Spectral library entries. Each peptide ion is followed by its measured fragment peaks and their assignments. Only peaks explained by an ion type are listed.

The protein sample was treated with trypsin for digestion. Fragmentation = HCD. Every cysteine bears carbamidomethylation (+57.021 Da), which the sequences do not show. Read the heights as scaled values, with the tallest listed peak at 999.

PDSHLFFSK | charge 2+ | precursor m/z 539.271
120.081 | 730 "Imm-F" / 129.102 | 999 "y1-H2O" / 130.086 | 384 "y1-NH3" / 147.113 | 742 "y1" / 185.092 | 310 "a2" / 213.087 | 372 "b2" /
216.134 | 133 "y2-H2O" / 225.098 | 252 "internal SH" / 234.144 | 580 "y2" / 251.150 | 142 "internal HL" / 261.159 | 185 "internal LF" / 338.182 | 260 "internal SHL" /
340.122 | 171 "internal DSH" / 381.214 | 296 "y3" / 382.174 | 111 "internal FFS" / 389.715 | 222 "y6 2+" / 409.183 | 122 "a4" / 433.233 | 199 "y7 2+" /
437.177 | 261 "b4" / 453.209 | 200 "internal DSHL" / 485.251 | 154 "internal SHLF" / 522.270 | 247 "a5" / 528.279 | 318 "y4" / 532.255 | 165 "b5-H2O" /
550.265 | 229 "b5" / 641.365 | 276 "y5" / 669.330 | 150 "a6" / 697.326 | 254 "b6" / 865.456 | 258 "y7" / 980.485 | 293 "y8"
Confidence: almost certain, 99%